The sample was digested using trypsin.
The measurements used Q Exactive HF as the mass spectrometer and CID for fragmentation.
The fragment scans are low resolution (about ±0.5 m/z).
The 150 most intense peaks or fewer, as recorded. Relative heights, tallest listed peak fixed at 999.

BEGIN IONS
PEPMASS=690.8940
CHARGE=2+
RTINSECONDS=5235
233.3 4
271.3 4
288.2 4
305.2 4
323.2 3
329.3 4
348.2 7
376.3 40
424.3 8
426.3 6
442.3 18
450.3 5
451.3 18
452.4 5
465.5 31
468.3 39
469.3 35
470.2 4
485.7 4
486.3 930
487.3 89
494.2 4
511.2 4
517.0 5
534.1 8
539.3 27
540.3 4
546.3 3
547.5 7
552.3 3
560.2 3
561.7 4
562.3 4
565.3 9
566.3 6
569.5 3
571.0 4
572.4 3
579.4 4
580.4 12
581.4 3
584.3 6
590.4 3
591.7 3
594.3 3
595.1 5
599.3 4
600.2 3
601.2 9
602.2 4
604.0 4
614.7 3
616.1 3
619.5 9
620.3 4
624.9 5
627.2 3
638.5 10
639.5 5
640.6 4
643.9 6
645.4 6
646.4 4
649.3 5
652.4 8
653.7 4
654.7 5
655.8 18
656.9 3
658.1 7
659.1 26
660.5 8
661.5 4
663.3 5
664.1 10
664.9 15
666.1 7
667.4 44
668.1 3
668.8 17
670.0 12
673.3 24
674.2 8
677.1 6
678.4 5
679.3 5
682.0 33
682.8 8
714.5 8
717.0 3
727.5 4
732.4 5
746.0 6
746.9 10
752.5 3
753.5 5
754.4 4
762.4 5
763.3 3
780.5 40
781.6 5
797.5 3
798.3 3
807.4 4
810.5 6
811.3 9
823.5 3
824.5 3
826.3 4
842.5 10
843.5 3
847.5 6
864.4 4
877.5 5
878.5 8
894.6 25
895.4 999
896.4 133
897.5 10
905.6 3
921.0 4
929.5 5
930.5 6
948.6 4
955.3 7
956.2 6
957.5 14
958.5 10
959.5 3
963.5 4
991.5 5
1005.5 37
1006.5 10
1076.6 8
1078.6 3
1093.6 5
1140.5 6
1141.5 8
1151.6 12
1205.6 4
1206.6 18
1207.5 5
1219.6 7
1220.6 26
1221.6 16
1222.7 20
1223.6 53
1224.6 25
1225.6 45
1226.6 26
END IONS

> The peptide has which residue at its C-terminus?
Arginine (R)

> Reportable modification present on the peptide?
Yes, it bears a TMTpro tag on the N-terminus.

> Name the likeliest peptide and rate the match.
[TMTpro]-AYQIDPTLR
Certainty: very high, 99%

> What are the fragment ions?
b1 376.3; y4-18 468.3; y4 486.3; y4 isotope 487.3; b2 539.3; b2 isotope 540.3; b3 667.4; precursor-18^2 682.0; b4 780.5; b4 isotope 781.6; b5 895.4; b5 isotope 896.4; y8 1005.5; y8 isotope 1006.5

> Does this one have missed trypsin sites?
No site was missed.

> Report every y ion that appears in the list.
y4 and y8.

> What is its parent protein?
Activating signal cointegrator 1 complex subunit 3 (ASCC3, Q8N3C0), residues 939 to 947.